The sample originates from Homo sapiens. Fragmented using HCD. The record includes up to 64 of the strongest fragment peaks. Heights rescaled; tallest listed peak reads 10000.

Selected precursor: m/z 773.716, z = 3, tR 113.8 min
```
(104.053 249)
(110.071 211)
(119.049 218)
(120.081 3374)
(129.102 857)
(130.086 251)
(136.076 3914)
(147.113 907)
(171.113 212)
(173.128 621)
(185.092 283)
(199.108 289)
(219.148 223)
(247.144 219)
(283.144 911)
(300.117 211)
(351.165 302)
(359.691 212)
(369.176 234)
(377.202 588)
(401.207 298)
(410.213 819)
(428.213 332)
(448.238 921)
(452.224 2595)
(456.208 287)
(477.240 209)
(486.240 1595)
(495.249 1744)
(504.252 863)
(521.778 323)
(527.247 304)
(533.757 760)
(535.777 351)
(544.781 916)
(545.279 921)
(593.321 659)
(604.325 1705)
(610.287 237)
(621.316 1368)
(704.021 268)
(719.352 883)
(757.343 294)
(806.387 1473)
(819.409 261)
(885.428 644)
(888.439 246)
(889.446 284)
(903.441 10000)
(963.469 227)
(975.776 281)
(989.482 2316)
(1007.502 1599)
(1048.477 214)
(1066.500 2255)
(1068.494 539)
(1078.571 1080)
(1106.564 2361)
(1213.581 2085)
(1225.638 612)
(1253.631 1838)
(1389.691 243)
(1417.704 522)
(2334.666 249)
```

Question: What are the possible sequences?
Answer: MFRSVPTSTVFYPSDGVATEK 0.99

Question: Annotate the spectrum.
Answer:
imm. M	104.053
imm. F	120.081
y1-H2O	129.102
y1-NH3	130.086
imm. Y	136.076
y1	147.113
int VA	171.113
int PS	185.092
int PT	199.108
int VF-CO	219.148
int VF	247.144
int PSD	300.117
b6++	359.691
y3	377.202
b7-H2O++	401.207
b7++	410.213
y4	448.238
y9++	452.224
int PSDGV	456.208
b9-H2O++	495.249
b9++	504.252
int PSDGVA	527.247
y10++	533.757
b10-H2O++	544.781
b10-NH3++	545.279
a5	593.321
y6	604.325
b5	621.316
y7	719.352
y8	806.387
b7	819.409
y9-H2O	885.428
b8-H2O	888.439
y9	903.441
b18-NH3++	963.469
b9-H2O	989.482
b9	1007.502
y10	1066.500
a10	1078.571
b10	1106.564
y11	1213.581
a11	1225.638
b11	1253.631

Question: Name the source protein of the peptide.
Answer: Transketolase (TKT, P29401), residues 436 to 456.

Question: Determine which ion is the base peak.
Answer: m/z 903.441 is y9: the last 9 residues (PSDGVATEK), charge 1+.

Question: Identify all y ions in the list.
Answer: y1, y3, y4, y6, y7, y8, y9, y10 and y11.